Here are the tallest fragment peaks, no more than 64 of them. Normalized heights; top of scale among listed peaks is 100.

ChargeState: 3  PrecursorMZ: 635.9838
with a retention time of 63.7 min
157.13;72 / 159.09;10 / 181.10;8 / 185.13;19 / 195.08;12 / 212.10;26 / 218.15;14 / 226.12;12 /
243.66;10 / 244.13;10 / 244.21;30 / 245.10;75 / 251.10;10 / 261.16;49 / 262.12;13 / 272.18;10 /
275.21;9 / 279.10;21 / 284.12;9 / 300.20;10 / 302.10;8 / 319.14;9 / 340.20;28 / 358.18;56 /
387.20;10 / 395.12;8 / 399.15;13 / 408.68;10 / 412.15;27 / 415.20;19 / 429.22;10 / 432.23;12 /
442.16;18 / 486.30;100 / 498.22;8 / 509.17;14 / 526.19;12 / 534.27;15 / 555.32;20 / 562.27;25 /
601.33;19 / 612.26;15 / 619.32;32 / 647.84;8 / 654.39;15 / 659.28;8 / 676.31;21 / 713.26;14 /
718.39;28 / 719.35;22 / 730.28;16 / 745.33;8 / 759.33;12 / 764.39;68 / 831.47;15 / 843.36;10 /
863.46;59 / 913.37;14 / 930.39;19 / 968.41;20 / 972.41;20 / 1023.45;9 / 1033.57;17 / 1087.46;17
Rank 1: NPGEDVFNGLVYDPNKK
Conf.: 99%
Modified residues: none; Matched intensity: 36%; Cleavages seen: 10 of 16; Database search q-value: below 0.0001; Protein's organism: Entamoeba histolytica; Residues the ladder does not order: N1-P2, G3-V6, P14-N15
Annotation: 195.08 b2-NH3+, 212.10 b2+, 243.66 y4++, 275.21 y2+, 284.12 int. PGE, 302.10 int. GED, 319.14 int. FNG, 340.20 int. PNK, 399.15 int. PGED, 432.23 y7++, 486.30 y4+, 498.22 int. PGEDV, 601.33 y5+, 612.26 b6+, 647.84 y11++, 759.33 b7+, 764.39 y6+, 863.46 y7+, 913.37 b9-NH3+, 930.39 b9+, 1033.57 y9+
Likely interfering peptide: YDYLVSPLM[+15.9949]R (2+), giving 279.10 b2+, 442.16 b3+, 619.32 y5+, 718.39 y6+, 831.47 y7+

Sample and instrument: Organism of origin: Entamoeba histolytica HM-1:IMSS. Conditions of this sample: strain: HM-1:IMSS; material: trophozoites; genotype: HA-EhRacM overexpression; treatment: DSP crosslinking; medium: BIS medium; extract: anti-HA co-immunoprecipitation eluate. Protein digestion was performed with trypsin. Acquired on Orbitrap Fusion Lumos.